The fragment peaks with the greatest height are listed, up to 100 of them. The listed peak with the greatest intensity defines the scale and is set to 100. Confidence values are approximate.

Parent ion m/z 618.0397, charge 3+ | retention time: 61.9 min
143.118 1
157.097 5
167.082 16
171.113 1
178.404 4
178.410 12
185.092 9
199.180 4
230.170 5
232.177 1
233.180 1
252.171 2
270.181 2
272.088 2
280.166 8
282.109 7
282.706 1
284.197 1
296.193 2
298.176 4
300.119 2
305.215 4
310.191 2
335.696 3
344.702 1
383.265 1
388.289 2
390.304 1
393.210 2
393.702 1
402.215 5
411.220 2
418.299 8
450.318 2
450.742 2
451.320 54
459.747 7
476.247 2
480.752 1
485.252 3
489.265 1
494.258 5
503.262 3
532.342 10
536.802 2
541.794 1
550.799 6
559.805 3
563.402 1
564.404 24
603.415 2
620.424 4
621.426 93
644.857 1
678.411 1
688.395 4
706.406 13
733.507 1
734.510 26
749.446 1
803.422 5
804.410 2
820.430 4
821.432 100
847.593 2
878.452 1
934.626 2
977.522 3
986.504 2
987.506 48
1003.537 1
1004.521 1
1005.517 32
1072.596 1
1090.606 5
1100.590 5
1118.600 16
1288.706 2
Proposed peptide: (+304.21)-LNSSDPSLIGLK(+304.21) (99%)
Theoretical neutral mass: 1851.0963 Da; Cleavages seen: 10 of 11; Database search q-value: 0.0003; Protein: Probable ATP-dependent RNA helicase DDX20 (DDX20, Q9UHI6); Protein's organism: Homo sapiens; Residues whose order the peaks leave open: none
Peak annotations: {"143.12": "int IG-CO", "157.10": "int PS-CO", "167.08": "int PS-H2O", "171.11": "int IG", "185.09": "int PS", "280.17": "int PSL-H2O", "282.11": "int SDP-H2O", "282.71": "y2++", "284.20": "int LIG", "298.18": "int PSL", "300.12": "int SDP", "305.22": "tag ion", "390.30": "a1+", "418.30": "b1+", "451.32": "y1+", "532.34": "b2+", "564.40": "y2+", "603.42": "y3-H2O+", "621.43": "y3+", "678.41": "a4+", "688.40": "b4-H2O+", "706.41": "b4+", "734.51": "y4+", "803.42": "b5-H2O+", "804.41": "b5-NH3+", "821.43": "b5+", "847.59": "y5+", "934.63": "y6+", "977.52": "a7+", "987.51": "b7-H2O+", "1005.52": "b7+", "1090.61": "a8+", "1100.59": "b8-H2O+", "1118.60": "b8+", "1288.71": "b10+"}

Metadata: The biological material was derived from Homo sapiens. The sample: strain: HCT116; material: cell lysate; extract: soluble fraction after 48-58 °C heat gradient; multiplexed treatments: water control, O-acetyl-ADP-ribose, ADP-ribose, nicotinamide, NAD, AMP (1 mM each). The proteins were cleaved with trypsin. The fragmentation method was HCD, and the measurements were made on Orbitrap Fusion Lumos.